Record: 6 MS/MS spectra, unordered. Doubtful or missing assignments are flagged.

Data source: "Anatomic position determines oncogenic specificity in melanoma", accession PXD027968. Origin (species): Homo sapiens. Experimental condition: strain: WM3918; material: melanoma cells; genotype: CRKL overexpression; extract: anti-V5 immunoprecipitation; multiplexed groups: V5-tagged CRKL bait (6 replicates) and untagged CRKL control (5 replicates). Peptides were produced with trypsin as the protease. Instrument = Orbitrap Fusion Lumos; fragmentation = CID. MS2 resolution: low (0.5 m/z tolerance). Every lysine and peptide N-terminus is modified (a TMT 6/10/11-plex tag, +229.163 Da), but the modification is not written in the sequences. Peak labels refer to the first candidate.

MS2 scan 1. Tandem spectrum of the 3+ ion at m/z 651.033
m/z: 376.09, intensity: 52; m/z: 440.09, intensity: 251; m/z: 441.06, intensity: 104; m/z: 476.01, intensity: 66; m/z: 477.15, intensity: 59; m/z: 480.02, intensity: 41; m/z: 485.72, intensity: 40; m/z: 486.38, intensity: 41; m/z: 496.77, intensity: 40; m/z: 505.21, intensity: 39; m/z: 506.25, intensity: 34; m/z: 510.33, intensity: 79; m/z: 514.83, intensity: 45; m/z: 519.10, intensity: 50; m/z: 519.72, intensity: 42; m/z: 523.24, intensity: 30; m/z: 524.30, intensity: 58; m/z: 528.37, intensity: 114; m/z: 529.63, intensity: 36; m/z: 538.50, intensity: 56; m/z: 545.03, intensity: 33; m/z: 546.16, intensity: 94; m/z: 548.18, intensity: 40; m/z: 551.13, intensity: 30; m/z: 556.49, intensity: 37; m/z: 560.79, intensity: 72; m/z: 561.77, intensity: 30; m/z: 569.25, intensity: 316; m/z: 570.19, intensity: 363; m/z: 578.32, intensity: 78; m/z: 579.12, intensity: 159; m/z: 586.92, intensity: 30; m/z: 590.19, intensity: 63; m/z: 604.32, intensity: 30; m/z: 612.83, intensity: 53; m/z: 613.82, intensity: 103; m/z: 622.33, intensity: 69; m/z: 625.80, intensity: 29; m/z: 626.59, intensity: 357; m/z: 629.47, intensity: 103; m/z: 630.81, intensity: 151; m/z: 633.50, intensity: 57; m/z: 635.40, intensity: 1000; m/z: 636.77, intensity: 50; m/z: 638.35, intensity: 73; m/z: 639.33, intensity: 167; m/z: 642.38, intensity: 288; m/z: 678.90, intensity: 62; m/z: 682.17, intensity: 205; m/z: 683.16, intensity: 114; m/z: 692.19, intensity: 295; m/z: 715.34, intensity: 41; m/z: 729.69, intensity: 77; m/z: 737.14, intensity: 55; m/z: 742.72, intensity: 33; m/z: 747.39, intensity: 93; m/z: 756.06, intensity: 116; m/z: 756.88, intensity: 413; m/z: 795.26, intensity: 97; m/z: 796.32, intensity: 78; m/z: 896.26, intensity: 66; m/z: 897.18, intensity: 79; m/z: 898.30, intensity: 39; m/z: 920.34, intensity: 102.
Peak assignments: 440.09 -> y4; 569.25 -> y5; 682.17 -> y6; 795.26 -> y7; 896.26 -> y8; 480.02 -> b2; 528.37 -> b7 2+; 579.12 -> b8 2+; 635.40 -> b9 2+; 692.19 -> b10 2+; 756.88 -> b11 2+; 747.39 -> b11-H2O 2+; 441.06 -> y4 13C; 683.16 -> y6 13C
Top hit: IHYLDTT[Dehydrated]TLIEPAPR (0.35); alternatively IHYLD[Dehydrated]TTTLIEPAPR (0.30); alternatively IHYLDT[Dehydrated]TTLIEPAPR (0.20)

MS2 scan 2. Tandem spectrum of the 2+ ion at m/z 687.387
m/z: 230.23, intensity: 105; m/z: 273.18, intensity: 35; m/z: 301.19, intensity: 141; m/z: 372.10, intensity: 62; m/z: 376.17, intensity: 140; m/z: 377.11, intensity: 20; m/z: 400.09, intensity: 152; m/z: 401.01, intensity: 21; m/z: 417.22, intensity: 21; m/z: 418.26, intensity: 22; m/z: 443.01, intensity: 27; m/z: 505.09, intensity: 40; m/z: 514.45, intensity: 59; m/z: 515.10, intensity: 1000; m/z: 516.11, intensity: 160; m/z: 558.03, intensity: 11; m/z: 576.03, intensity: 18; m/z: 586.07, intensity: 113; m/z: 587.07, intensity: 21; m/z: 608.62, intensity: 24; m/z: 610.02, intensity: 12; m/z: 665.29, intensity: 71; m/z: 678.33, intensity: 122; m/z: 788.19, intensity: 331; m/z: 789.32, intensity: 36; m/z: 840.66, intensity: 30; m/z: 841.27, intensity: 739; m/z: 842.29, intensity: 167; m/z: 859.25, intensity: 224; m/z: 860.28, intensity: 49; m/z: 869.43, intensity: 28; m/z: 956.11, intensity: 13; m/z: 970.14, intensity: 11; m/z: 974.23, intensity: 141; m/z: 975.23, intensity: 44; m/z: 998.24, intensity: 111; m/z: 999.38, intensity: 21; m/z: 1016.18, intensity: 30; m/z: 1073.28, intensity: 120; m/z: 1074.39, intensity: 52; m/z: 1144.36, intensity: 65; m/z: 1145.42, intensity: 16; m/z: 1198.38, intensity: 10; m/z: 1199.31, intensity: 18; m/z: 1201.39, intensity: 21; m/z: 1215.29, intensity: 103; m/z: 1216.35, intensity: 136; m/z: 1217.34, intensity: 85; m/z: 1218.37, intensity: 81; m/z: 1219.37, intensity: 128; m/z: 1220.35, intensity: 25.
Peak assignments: 376.17 -> y1; 505.09 -> y2; 788.19 -> y5; 859.25 -> y6; 974.23 -> y7; 1073.28 -> y8; 301.19 -> b1; 400.09 -> b2; 515.10 -> b3; 586.07 -> b4; 869.43 -> b7; 998.24 -> b8; 273.18 -> a1; 372.10 -> a2; 841.27 -> a7 or y6-H2O; 678.33 -> p-H2O 2+; 377.11 -> y1 13C; 401.01 -> b2 13C; 516.11 -> b3 13C; 587.07 -> b4 13C; 789.32 -> y5 13C; 860.28 -> y6 13C; 975.23 -> y7 13C; 999.38 -> b8 13C; 1074.39 -> y8 13C
Top hit: AVDAE[Dehydrated]TAEK (0.50); alternatively AVDAET[Dehydrated]AEK (0.30); alternatively AVDAETAE[Dehydrated]K (0.05)

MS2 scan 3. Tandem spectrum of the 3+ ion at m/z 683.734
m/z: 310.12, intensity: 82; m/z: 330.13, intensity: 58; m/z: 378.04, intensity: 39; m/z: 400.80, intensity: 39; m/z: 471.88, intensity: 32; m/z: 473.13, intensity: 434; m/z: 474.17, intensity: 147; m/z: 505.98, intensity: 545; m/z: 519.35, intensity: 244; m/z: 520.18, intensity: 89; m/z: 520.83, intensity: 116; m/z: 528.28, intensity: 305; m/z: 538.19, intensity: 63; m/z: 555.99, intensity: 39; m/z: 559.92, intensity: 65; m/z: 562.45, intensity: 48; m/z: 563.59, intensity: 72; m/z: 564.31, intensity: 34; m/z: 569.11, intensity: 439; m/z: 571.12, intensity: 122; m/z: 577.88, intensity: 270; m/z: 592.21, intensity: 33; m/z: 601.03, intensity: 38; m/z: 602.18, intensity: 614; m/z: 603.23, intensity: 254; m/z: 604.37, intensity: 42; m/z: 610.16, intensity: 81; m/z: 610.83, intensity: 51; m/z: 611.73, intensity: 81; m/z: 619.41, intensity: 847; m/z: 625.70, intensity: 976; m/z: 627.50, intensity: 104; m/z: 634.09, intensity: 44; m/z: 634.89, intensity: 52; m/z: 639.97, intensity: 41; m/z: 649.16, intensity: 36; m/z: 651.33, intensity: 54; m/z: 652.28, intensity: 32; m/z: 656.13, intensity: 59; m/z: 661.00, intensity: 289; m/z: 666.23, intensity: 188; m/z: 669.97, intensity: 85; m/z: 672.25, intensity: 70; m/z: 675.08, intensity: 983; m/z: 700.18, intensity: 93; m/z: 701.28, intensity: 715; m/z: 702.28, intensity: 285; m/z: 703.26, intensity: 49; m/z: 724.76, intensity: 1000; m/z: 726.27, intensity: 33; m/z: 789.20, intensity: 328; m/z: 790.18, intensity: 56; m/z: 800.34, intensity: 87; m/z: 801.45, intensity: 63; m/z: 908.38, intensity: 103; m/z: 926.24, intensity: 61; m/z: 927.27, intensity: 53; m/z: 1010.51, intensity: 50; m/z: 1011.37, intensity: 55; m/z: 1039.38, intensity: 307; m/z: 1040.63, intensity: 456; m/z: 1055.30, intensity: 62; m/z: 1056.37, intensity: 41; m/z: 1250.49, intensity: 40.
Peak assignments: 473.13 -> y2; 602.18 -> y3; 701.28 -> y4; 800.34 -> y5; 400.80 -> y5 2+; 1010.51 -> y7; 505.98 -> y7 2+; 562.45 -> y8 2+; 700.18 -> b4; 926.24 -> b6; 1039.38 -> b7; 569.11 -> b8 2+; 625.70 -> b9 2+; 908.38 -> b6-H2O; 672.25 -> a4; 675.08 -> b10 2+ or y10 2+; 724.76 -> y11 2+ or b11 2+; 789.20 -> y12 2+ or b12 2+; 474.17 -> y2 13C; 603.23 -> y3 13C; 702.28 -> y4 13C
Top hit: IEEVPELPLVVED[Dehydrated]K (0.85)

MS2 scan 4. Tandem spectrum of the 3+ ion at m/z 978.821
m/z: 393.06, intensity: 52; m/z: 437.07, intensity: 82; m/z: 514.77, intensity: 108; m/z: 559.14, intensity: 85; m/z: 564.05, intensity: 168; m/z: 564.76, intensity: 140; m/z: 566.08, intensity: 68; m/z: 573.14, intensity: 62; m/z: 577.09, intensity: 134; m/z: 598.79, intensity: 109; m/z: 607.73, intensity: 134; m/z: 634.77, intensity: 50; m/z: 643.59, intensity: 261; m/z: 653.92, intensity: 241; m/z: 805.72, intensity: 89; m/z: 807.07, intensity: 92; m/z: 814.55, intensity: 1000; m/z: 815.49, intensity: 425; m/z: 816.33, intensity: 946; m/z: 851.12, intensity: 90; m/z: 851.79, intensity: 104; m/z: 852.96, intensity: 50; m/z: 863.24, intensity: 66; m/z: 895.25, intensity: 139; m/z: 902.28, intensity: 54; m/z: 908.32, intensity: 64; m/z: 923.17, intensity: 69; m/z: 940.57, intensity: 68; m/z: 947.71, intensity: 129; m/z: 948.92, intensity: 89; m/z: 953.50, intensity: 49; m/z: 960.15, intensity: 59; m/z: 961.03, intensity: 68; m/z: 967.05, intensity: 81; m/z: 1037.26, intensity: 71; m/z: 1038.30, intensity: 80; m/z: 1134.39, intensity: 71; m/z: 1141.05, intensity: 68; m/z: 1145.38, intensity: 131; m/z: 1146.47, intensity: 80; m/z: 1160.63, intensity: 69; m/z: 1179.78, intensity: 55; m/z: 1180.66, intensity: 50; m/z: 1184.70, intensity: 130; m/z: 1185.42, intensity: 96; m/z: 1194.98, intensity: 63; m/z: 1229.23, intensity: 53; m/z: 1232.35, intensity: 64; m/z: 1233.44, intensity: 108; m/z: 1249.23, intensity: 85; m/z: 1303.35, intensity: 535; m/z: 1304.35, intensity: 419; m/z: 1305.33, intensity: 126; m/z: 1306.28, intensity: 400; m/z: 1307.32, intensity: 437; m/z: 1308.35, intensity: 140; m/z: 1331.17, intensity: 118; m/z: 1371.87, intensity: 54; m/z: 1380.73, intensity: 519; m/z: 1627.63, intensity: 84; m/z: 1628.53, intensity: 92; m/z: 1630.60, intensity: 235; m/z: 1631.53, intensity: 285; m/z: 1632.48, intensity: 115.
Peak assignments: 437.07 -> y3; 566.08 -> y4; 908.32 -> y7; 1037.26 -> y8; 1306.28 -> y11; 653.92 -> y11 2+; 1630.60 -> y14; 816.33 -> y14 2+; 851.79 -> y15 2+; 895.25 -> y16 2+; 393.06 -> b1; 577.09 -> b3; 902.28 -> b6; 1145.38 -> b9; 573.14 -> b9 2+; 1232.35 -> b10; 1303.35 -> b11; 1627.63 -> b14; 814.55 -> b14 2+; 863.24 -> b15 2+; 1184.70 -> b21 2+; 1249.23 -> b22 2+; 559.14 -> b3-H2O; 805.72 -> b14-H2O 2+ or b14-NH3 2+; 1146.47 -> b9 13C; 1304.35 -> b11 13C; 1628.53 -> b14 13C; 1631.53 -> y14 13C
Top hit: YPSPPMGSVSAPNLPTAEDNLEYVR selected as M+1 (0.35); alternatively YPSPPMGSVSAPNLPTAEDN[Deamidated]LEYVR (0.30); alternatively YPSPPMGSVSAPN[Deamidated]LPTAEDNLEYVR (0.15)

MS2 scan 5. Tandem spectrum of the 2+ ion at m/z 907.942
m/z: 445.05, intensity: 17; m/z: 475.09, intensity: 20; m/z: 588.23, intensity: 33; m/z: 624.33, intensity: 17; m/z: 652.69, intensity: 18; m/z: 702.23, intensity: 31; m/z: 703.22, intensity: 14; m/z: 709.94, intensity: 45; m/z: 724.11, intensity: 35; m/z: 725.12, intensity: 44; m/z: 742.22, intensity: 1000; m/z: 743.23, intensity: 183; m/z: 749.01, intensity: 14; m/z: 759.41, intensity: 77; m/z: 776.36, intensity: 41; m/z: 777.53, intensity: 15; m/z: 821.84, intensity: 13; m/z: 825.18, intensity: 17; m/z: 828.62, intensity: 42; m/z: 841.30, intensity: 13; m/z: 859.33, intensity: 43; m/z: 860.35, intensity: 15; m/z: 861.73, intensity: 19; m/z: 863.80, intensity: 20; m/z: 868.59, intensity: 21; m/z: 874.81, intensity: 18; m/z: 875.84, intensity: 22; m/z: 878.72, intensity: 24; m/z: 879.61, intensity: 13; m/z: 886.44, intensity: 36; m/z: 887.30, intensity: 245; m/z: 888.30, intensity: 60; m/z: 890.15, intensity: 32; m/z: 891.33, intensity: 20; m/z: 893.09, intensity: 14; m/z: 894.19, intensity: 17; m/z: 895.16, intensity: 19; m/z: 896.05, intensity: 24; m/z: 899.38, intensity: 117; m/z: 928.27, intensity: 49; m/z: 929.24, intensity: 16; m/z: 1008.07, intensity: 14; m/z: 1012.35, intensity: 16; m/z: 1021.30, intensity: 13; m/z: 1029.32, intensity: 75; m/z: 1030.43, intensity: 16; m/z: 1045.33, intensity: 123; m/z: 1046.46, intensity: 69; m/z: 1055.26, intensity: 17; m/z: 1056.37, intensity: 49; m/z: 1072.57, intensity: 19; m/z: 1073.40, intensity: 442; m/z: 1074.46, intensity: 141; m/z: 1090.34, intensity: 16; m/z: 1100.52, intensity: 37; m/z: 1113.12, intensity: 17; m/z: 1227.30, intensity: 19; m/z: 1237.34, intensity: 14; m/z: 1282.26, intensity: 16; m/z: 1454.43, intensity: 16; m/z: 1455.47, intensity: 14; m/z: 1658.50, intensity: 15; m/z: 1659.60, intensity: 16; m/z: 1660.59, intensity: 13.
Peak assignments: 742.22 -> y7; 928.27 -> y8; 588.23 -> b3; 702.23 -> b4; 759.41 -> b5; 887.30 -> b6; 1073.40 -> b7; 724.11 -> y7-H2O; 725.12 -> y7-NH3; 859.33 -> a6; 1045.33 -> a7; 703.22 -> b4 13C; 743.23 -> y7 13C; 888.30 -> b6 13C; 929.24 -> y8 13C; 1074.46 -> b7 13C
Top hit: MNINGQWEGE[Dehydrated]VNGR (0.50); alternatively MNINGQWE[Dehydrated]GEVNGR (0.40)

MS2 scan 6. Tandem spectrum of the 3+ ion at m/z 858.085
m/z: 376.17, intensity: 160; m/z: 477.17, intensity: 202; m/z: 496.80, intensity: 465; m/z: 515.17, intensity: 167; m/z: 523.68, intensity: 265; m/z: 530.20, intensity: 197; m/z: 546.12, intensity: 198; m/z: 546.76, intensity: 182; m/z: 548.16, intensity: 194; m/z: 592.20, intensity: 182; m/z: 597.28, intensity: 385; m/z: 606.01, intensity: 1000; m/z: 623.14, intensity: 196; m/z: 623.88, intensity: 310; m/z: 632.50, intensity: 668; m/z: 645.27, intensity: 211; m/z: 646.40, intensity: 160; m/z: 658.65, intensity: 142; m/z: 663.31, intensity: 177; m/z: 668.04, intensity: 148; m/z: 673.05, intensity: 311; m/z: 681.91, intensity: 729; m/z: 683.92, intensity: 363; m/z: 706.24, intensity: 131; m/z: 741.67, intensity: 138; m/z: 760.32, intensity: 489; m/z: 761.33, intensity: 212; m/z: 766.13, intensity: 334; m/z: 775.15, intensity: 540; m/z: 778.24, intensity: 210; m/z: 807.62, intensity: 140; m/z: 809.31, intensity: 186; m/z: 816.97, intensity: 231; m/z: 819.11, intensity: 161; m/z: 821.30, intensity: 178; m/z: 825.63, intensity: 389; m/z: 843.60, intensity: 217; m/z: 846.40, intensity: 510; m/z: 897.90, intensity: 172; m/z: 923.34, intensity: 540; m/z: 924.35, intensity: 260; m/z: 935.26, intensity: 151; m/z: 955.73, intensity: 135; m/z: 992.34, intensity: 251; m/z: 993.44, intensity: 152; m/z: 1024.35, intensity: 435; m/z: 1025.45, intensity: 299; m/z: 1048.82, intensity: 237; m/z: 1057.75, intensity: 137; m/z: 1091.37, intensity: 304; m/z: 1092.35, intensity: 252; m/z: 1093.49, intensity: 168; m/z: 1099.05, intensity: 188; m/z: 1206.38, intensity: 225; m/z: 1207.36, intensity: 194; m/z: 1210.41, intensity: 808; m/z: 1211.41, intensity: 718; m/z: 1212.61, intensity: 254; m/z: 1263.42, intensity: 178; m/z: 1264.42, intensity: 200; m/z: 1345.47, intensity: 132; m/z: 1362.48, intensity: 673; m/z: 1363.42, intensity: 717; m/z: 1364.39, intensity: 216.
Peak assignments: 376.17 -> y1; 477.17 -> y2; 548.16 -> y3; 663.31 -> y4; 760.32 -> y5; 923.34 -> y6; 1024.35 -> y7; 1210.41 -> y8; 683.92 -> y10 2+; 592.20 -> b3; 706.24 -> b4; 821.30 -> b5; 935.26 -> b6; 992.34 -> b7; 1091.37 -> b8; 1206.38 -> b9; 1263.42 -> b10; 632.50 -> b10 2+; 1362.48 -> b11; 681.91 -> b11 2+; 775.15 -> b12 2+; 825.63 -> b13 2+; 1048.82 -> b17 2+; 530.20 -> y3-H2O; 645.27 -> y4-H2O; 623.14 -> b10-H2O 2+; 897.90 -> b14-H2O 2+; 1099.05 -> b18 2+ or y18-H2O 2+; 761.33 -> y5 13C; 924.35 -> y6 13C; 993.44 -> b7 13C; 1025.45 -> y7 13C; 1092.35 -> b8 13C; 1207.36 -> b9 13C; 1211.41 -> y8 13C; 1363.42 -> b11 13C
Top hit: QYANDNGVDGVWTYD[Dehydrated]DATK (0.60); alternatively QYANDNGVDGVWT[Dehydrated]YDDATK (0.10); alternatively QYANDNGVDGVWTYDD[Dehydrated]ATK (0.05)